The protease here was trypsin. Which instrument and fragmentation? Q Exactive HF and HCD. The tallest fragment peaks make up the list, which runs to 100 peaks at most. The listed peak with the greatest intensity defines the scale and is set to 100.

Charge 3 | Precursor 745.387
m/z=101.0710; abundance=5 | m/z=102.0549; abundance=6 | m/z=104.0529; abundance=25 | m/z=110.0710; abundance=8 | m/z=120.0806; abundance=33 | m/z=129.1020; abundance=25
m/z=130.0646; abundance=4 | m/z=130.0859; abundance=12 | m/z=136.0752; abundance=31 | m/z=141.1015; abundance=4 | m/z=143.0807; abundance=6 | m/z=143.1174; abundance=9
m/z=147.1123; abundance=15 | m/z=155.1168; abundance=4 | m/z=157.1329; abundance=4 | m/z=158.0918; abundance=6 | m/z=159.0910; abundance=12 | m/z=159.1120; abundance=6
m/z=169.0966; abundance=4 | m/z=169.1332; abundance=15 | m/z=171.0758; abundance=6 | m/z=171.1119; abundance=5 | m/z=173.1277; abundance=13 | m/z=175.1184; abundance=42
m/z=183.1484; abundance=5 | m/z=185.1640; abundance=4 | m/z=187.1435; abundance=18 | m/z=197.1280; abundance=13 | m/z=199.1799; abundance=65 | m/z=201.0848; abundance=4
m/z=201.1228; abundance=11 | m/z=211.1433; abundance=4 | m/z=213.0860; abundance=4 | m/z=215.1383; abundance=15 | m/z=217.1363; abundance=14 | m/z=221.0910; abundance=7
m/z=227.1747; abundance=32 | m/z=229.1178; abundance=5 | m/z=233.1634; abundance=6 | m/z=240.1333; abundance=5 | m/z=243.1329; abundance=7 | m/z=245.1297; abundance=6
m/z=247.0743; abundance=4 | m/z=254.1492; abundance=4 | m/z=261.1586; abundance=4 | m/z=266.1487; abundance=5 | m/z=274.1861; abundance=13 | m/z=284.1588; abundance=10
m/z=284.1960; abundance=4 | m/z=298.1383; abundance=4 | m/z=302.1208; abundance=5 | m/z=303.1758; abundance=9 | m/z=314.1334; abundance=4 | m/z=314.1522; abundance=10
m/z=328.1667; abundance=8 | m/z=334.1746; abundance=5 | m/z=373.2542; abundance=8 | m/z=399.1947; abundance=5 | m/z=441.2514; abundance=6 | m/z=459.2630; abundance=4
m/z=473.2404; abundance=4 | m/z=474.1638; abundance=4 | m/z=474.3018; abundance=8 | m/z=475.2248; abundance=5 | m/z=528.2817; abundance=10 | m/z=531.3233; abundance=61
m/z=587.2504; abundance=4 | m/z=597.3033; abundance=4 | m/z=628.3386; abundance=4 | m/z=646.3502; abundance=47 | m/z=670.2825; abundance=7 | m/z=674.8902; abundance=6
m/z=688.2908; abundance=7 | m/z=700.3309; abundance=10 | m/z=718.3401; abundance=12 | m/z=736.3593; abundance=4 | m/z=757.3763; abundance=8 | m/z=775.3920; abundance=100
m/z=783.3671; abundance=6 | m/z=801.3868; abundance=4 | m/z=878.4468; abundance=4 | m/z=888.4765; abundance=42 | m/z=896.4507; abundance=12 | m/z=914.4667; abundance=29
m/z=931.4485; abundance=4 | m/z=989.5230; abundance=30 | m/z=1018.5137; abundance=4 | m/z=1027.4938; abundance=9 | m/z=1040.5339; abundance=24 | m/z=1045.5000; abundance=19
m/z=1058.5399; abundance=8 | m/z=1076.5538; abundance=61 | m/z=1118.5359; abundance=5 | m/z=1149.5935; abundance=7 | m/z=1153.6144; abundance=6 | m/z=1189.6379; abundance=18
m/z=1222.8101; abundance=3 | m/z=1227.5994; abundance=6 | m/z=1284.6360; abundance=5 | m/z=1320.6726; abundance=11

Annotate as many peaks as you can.
175.1184 -> y1 +R; 274.1861 -> y2 +V; 373.2542 -> y3 +V; 474.3018 -> y4 +T; 531.3233 -> y5 +G; 646.3502 -> y6 +D; 775.3920 -> y7 +E; 888.4765 -> y8 +L; 989.5230 -> y9 +T; 1076.5538 -> y10 +S; 1189.6379 -> y11 +L; 1320.6726 -> y12 +M; 227.1747 -> b2 +LL; 473.2404 -> b4 +MD; 718.3401 -> b7 +GTS; 914.4667 -> b9 +PV; 1045.5000 -> b10 +M; 158.0918 -> y1-NH3; 628.3386 -> y6-H2O; 757.3763 -> y7-H2O; 1058.5399 -> y10-H2O; 700.3309 -> b7-H2O; 896.4507 -> b9-H2O; 1027.4938 -> b10-H2O; 1227.5994 -> b12-H2O; 199.1799 -> a2; 169.1332 -> int(PV-CO); 173.1277 -> int(LS-CO); 187.1435 -> int(TL-CO); 197.1280 -> int(PV); 201.1228 -> int(LS); 215.1383 -> int(TL); 217.1363 -> int(LM-CO); 243.1329 -> int(LE); 245.1297 -> int(LM); 247.0743 -> int(MD); 266.1487 -> int(SPV-H2O); 284.1588 -> int(SPV); 328.1667 -> int(PVM); 441.2514 -> int(PVML); 528.2817 -> int(PVMLS); 102.0549 -> immonium E; 104.0529 -> immonium M

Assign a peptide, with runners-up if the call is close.
LLMDGTSPVMLSTLEDGTVVR, probability 99%

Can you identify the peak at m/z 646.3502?
At m/z 646.3502: y6, corresponding to the last 6 residues (DGTVVR), charge 1+.